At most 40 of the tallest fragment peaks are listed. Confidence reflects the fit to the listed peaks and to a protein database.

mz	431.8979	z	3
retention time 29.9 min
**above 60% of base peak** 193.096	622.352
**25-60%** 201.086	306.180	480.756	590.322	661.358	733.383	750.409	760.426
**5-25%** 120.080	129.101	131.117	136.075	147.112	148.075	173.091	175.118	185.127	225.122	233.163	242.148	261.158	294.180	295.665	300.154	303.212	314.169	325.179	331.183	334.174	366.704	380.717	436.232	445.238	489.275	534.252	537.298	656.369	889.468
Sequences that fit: {"(cam)-YLAEVATGEKR": "high, 85%"}
Mods: carbamidomethylation on the N-terminus
Monoisotopic mass: 1292.6725 Da
Error: -0.5 ppm
Explained intensity: 67%
Bonds covered: 9 of 10
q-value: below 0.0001
Protein match: 14-3-3 protein gamma (YWHAG, P61981)
Residues: 133-143
Species: Homo sapiens
Neutral mass: 1292.672 Da
Residues whose order the peaks leave open: G8-E9
Marked peaks:
136.075 immonium Y
173.091 int AT
175.118 y1
185.127 int LA
193.096 a1
201.086 int AE
295.665 y5++
300.154 int AEV
303.212 y2
306.180 a2
314.169 int LAE
331.183 y6++
334.174 b2
380.717 y7++
436.232 y8-H2O++
445.238 y8++
480.756 y9++
489.275 y4
534.252 b4
537.298 y10++
590.322 y5
661.358 y6
760.426 y7
889.468 y8

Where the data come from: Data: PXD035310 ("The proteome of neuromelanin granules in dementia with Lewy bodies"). The analysed material came from Homo sapiens. Proteolytic enzyme: trypsin. The instrument was Orbitrap Fusion Lumos, and the fragmentation method was HCD.